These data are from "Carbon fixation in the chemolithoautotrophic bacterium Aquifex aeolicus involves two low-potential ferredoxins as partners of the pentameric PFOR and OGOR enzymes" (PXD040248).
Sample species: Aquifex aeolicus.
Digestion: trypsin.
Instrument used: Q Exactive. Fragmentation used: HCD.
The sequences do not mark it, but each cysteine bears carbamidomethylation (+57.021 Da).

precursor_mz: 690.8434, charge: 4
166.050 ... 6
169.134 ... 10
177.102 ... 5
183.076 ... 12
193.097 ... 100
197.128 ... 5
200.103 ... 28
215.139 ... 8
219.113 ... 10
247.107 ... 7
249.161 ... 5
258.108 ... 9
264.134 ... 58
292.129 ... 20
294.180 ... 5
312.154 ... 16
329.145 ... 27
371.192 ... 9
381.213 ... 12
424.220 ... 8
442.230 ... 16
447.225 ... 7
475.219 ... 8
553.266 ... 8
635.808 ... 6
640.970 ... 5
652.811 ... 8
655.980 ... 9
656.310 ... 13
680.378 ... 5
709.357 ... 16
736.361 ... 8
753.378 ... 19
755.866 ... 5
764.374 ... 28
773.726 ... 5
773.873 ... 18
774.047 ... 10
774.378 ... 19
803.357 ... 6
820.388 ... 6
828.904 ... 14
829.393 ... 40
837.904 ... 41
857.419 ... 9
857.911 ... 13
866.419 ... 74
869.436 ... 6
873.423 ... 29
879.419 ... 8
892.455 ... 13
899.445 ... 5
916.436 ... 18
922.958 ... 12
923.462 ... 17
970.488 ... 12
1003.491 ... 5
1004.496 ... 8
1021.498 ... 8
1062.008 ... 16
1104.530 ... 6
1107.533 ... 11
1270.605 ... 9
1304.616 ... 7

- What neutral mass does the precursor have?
  Applying (m/z − 1.00728) × 4 yields 2759.344 Da.

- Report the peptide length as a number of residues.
  24 residues in total.

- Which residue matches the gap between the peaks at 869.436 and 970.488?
  The gap equals 101.052 and corresponds to threonine (T), which has a residue mass of 101.048.

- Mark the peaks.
  424.220: y3 +NYK
553.266: y4 +E
869.436: y7 +STK
970.488: y8 +T
1107.533: y9 +H
1270.605: y10 +Y
635.808: y10^2+
764.374: y13^2+ +GSI
837.904: y14^2+ +F
866.419: y15^2+ +G
922.958: y16^2+ +I
1004.496: y17^2+ +Y
1062.008: y18^2+ +D
200.103: b2 +AQ
329.145: b3 +E
442.230: b4 +L
753.378: b7 +PVD
916.436: b8 +Y
755.866: y13-17^2+
828.904: y14-18^2+
829.393: y14-17^2+
857.419: y15-18^2+
857.911: y15-17^2+
183.076: b2-17
736.361: b7-17
169.134: int. PV-28
197.128: int. PV
258.108: int. QE
292.129: int. FGS
312.154: int. PVD
371.192: int. QEL
475.219: int. PVDY
923.462: y16^2+ isotope

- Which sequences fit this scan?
  * AQELPVDYIGFGSIYHTSTKENYK (99%)

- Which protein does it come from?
  Thiamine-phosphate synthase 1 (thiE1, O66833), residues 116 to 139.

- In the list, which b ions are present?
  b2, b3, b4, b7 and b8.